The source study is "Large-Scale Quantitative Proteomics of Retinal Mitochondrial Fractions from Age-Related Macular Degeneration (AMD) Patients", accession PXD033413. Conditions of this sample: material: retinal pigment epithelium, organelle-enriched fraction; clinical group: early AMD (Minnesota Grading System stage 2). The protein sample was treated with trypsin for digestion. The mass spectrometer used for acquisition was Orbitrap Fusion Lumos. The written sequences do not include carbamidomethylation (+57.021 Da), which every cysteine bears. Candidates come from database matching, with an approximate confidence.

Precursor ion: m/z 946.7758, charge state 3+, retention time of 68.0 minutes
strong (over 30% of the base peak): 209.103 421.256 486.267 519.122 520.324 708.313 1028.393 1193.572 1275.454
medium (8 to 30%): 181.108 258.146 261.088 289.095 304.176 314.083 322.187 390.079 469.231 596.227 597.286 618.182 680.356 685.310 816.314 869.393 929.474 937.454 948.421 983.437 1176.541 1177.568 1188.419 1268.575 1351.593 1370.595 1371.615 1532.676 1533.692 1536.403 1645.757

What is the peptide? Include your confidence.
HAIVVCQETDDTYIPLNHMDPNQK (prob. 99%)

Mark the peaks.
1193.572 [y(10)], 486.267 [y(4)], 708.313 [internal-PLNHMD], 209.103 [b(2)], 421.256 [b(4)], 520.324 [b(5)], 304.176 [b(3)-H2O], 322.187 [b(3)], 1176.541 [y(10)-NH3], 1351.593 [b(12)-H2O], 597.286 [y(10)^2+], 181.108 [a(2)], 685.310 [b(12)^2+], 869.393 [y(7)], 937.454 [b(8)], 1533.692 [b(13) isotope], 680.356 [b(6)], 1532.676 [b(13)], 983.437 [y(8)], 1645.757 [b(14)], 289.095 [internal-CQ], 469.231 [b(8)^2+], 258.146 [y(2)-NH3]

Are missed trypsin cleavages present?
None present.

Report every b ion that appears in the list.
b2, b3, b4, b5, b6, b8, b12, b13 and b14.